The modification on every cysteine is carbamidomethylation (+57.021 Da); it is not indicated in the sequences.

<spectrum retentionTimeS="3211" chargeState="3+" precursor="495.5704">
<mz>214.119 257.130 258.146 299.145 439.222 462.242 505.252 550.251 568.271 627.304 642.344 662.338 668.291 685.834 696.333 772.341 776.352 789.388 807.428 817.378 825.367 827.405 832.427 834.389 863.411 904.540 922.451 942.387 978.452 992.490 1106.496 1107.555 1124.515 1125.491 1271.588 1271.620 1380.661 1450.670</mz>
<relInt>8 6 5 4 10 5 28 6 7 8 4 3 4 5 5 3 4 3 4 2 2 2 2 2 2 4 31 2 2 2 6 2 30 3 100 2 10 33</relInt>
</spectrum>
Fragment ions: 214.12 [b2], 258.15 [y2-H2O], 439.22 [y3], 505.25 [y8 2+], 550.25 [y4-H2O], 568.27 [y4], 627.30 [y10-H2O 2+], 685.83 [y11 2+], 776.35 [internal PEKEYE], 922.45 [y7], 1106.50 [y9-H2O], 1124.52 [y9], 1271.59 [y10]
Possible identities:
  NVFDSPEKEYEK - 99%
Mass error: +4.2 ppm; Matched intensity: 68%; Bonds covered: 7 of 11; From protein: NADH dehydrogenase [ubiquinone] 1 beta subcomplex subunit 5, mitochondrial (ndufb5.L, Q8AVD8); Residues: 121-132; Protein's organism: Xenopus laevis; Measured neutral mass: 1483.689 Da

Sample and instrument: The sample originates from Xenopus laevis. Experimental condition: material: chromatin immunoprecipitate from sperm nuclei replicated in egg extract; extract: formaldehyde cross-linked chromatin immunoprecipitation, in-gel tryptic digest. Enzyme: trypsin. The mass spectrometer was TripleTOF 4600.